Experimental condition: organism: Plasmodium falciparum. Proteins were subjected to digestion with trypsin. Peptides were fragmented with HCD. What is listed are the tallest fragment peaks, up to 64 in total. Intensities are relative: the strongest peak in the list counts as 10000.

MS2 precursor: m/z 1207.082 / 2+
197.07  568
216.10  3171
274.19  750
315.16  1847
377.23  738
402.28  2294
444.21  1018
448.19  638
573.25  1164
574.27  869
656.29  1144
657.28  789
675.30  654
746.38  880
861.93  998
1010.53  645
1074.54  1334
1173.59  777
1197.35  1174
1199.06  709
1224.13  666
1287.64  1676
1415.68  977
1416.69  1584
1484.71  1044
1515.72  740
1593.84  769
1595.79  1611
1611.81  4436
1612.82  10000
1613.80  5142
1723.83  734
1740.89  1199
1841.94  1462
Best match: TNVEETQPVENVNNVNDDVRK, probability 90%
Modifications: none
Chemical formula: C98H161N31O40
Monoisotopic mass: 2412.1517 Da
Intensity explained: 37%
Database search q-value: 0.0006
Measured neutral mass: 2412.149 Da
Residues the ladder does not order: T1-N2, T6-Q7, P8-V9, E10-V15, N16-D18, V19-K21
Assignments:
197.07  568 "?"
216.10  3171 "b2"
274.19  750 "?"
315.16  1847 "b3"
377.23  738 "?"
402.28  2294 "y3"
444.21  1018 "b4"
448.19  638 "?"
573.25  1164 "b5"
574.27  869 "?"
656.29  1144 "b6-18"
657.28  789 "b6-17"
675.30  654 "?"
746.38  880 "y6"
861.93  998 "y15-17(2+)"
1010.53  645 "?"
1074.54  1334 "?"
1173.59  777 "?"
1197.35  1174 "?"
1199.06  709 "?"
1224.13  666 "?"
1287.64  1676 "?"
1415.68  977 "y12"
1416.69  1584 "y12 iso1"
1484.71  1044 "?"
1515.72  740 "?"
1593.84  769 "?"
1595.79  1611 "?"
1611.81  4436 "y14"
1612.82  10000 "?"
1613.80  5142 "?"
1723.83  734 "?"
1740.89  1199 "?"
1841.94  1462 "?"